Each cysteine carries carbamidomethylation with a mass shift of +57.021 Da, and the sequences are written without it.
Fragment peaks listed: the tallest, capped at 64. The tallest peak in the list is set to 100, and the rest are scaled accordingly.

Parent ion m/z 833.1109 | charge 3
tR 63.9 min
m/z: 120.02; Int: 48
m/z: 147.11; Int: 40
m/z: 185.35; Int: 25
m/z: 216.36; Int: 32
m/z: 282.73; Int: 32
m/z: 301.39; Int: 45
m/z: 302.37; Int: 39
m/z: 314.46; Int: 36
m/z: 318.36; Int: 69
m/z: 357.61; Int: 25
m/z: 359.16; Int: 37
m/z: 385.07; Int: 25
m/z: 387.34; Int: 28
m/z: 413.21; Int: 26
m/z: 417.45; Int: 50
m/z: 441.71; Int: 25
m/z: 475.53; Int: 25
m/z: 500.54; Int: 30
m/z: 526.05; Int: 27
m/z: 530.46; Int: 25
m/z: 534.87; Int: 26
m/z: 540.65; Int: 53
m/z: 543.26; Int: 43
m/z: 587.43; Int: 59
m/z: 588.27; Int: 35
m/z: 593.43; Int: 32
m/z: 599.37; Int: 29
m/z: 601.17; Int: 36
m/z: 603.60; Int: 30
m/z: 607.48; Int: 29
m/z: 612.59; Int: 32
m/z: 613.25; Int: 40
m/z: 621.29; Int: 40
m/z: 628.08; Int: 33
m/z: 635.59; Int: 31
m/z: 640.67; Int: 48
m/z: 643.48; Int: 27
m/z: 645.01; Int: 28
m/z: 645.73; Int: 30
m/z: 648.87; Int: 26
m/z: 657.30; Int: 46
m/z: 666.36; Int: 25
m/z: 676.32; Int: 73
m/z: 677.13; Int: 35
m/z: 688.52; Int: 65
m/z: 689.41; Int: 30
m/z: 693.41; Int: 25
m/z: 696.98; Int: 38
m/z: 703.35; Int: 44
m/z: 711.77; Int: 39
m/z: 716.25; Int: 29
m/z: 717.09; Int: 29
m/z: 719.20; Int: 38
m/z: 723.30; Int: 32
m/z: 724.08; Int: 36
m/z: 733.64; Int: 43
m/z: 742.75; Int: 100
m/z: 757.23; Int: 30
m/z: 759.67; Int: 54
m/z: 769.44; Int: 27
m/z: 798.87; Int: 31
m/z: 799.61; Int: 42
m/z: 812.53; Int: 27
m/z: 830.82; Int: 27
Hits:
  EQASHLGGAVFSGAGNIAAATGLVK(carb)K (prob. 0.75)
  EQASHLGGAVFSGAGNIAAATGLVKK(carb) (prob. 0.10)
The fragments leave the site open.
Protein: Beta-synuclein (Sncb, Q91ZZ3)
Species: Mus musculus
Observed mass: 2496.311 Da
Peak labels under the best match: b16++ 742.75; y2 318.36; y6 688.52; y5 587.43; y7 759.67; y3 417.45; Imm-F 120.02; b14++ or y14++ 657.30; y1 147.11; b13++ 621.29; y23+++ 724.08; b7 723.30; b17++ 798.87; y6 M+1 689.41; y8 830.82; y8-H2O 812.53; b6 666.36; y4 530.46

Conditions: Organisms in this study: Homo sapiens and Mus musculus. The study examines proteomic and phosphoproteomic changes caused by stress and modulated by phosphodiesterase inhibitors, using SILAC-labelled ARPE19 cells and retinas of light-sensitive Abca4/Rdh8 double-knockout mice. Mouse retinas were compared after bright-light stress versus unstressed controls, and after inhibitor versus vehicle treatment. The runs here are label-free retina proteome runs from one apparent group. Sample conditions: genotype: Abca4-/-Rdh8-/- double knockout; material: retina. Enzyme: trypsin. Peptides were fragmented with HCD and the spectra were recorded on Orbitrap Fusion Lumos. The fragment scans are low resolution (about ±0.5 m/z).